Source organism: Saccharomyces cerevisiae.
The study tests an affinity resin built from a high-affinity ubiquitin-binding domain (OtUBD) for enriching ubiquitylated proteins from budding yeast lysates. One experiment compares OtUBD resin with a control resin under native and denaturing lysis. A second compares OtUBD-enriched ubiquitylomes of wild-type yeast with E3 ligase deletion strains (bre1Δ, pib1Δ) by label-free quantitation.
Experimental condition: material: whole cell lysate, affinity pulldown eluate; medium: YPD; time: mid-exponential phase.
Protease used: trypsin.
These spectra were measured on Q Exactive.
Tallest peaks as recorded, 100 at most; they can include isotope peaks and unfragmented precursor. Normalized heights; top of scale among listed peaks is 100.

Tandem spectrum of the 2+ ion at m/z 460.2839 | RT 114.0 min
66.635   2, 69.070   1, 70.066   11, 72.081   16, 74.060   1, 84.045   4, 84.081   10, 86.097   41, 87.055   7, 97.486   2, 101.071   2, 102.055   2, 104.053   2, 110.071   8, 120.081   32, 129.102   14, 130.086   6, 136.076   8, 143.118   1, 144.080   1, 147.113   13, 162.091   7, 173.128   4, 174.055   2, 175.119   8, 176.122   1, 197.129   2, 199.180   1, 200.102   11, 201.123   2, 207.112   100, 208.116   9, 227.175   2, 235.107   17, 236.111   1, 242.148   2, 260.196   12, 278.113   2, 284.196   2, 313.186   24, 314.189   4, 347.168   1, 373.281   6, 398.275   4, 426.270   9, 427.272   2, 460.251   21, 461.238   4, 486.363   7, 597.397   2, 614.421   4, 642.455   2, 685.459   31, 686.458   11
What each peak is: immonium Q-NH3 84.045 | immonium K-NH3 84.081 | immonium L/I 86.097 | immonium Q 101.071 | immonium F 120.081 | y1-H2O 129.102 | y1-NH3 130.086 | y1 147.113 | int. LI-CO 199.180 | int. AQ 200.102 | a2 207.112 | a2 M+1 208.116 | int. LI 227.175 | b2 235.107 | b2 M+1 236.111 | int. QL 242.148 | y2 260.196 | int. AQL 313.186 | int. AQL M+1 314.189 | int. FAQ 347.168 | y3 373.281 | int. AQLI 426.270 | int. AQLI M+1 427.272 | int. FAQL 460.251 | y4 486.363 | y5-NH3 597.397 | y5 614.421 | y6 685.459 | y6 M+1 686.458
Peptide call: SFAQLIIK
Probability correct: 99%
Could also be: none close
Elemental formula: C44H74N10O11
Monoisotopic mass: 918.5539 Da
Precursor error: -0.7 ppm
Matched intensity: 80%
Bonds covered: 6 of 7
From protein: m7GpppN-mRNA hydrolase (DCP2, P53550)
Residues: 70-77
Species: Saccharomyces cerevisiae